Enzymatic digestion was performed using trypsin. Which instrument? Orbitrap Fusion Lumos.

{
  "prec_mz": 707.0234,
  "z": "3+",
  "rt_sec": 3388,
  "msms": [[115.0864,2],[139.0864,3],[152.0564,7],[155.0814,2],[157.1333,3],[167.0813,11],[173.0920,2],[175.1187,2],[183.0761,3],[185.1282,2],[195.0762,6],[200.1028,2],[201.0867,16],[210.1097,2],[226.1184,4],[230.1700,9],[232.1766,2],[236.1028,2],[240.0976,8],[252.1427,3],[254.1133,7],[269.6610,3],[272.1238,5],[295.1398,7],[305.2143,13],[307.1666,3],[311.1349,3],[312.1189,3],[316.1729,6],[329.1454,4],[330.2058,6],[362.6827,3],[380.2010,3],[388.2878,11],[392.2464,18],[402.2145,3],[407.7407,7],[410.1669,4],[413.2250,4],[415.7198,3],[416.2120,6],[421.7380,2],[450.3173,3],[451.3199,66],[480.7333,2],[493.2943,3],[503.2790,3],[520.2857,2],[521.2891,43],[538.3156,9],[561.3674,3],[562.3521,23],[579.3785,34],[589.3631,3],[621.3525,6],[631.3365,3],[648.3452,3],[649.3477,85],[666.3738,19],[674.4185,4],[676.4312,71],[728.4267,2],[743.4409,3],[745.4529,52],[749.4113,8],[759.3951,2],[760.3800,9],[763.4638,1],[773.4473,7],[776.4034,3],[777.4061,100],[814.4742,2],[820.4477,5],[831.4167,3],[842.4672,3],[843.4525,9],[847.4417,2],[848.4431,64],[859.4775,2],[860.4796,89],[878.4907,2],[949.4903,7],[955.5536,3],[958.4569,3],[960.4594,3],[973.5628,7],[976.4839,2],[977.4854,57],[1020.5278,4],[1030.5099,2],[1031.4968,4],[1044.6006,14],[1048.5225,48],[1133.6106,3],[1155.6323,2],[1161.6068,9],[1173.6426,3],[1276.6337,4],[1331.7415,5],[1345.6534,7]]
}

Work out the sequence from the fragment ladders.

Given a precursor m/z of 707.0234 and a charge of 3+, the neutral mass equals 2118.048 Da.

Starting from water plus a proton (19.018), the y series reads from the C-terminus:
y1 451.3199: +432.3021 = K(+304.21)
y2 579.3785: +128.0586 = Q
y3 676.4312: +97.0527 = P
y 958.4569: +282.0257 = a stretch of undetermined residues
Remaining mass between the last y ion and MH+: 1160.60 = a stretch of undetermined residues

For the b series, read from the N-terminus and start from a proton (1.007):
b1 392.2464: +391.2391 = S with the terminal +304.21
b2 521.2891: +129.0427 = E
b3 649.3477: +128.0586 = Q
b4 777.4061: +128.0584 = Q
b5 848.4431: +71.0370 = A
b6 977.4854: +129.0423 = E
b7 1048.5225: +71.0371 = A
b8 1161.6068: +113.0843 = L/I
b9 1276.6337: +115.0269 = D

Joining the ladders at b 1276.6337 and y 676.4312: 167.00 = S(+79.97)

[+304.2071]-SEQQAEALDS[+79.9663]PQK[+304.2071], calculated mass 2118.049 Da, is the peptide that was matched. Caveat: nothing in these steps tells L from I.

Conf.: 0.99
Ion assignments:
  777.4061 b4
  860.4796 y5-H3PO4
  649.3477 b3
  676.4312 y3
  451.3199 y1
  848.4431 b5
  977.4854 b6
  745.4529 y4-H3PO4
  1048.5225 b7
  521.2891 b2
  579.3785 y2
  562.3521 y2-NH3
  392.2464 b1
  201.0867 int. AE
  1044.6006 y7-H3PO4
  305.2143 cleaved tag
  1161.6068 b8
  760.3800 b4-NH3
  749.4113 a4
  254.1133 int. AEA-H2O
  973.5628 y6-H3PO4
  949.4903 a6
  1345.6534 b10-H3PO4
  330.2058 y3-NH3(2+)
  621.3525 a3
  272.1238 int. AEA
  820.4477 a5
  226.1184 int. PQ
  1020.5278 a7
  1276.6337 b9
  1031.4968 b7-NH3
  329.1454 int. QAE
  493.2943 a2
  157.1333 int. AL-CO
  1173.6426 y8-H3PO4
  561.3674 y2-H2O
  503.2790 b2-H2O
  958.4569 y5
  631.3365 b3-H2O
  183.0761 int. AE-H2O
  311.1349 int. QAE-H2O
  960.4594 b6-NH3
  1133.6106 a8
  831.4167 b5-NH3
  200.1028 int. QA
  1030.5099 b7-H2O
  759.3951 b4-H2O
  185.1282 int. AL
  173.0920 int. AE-CO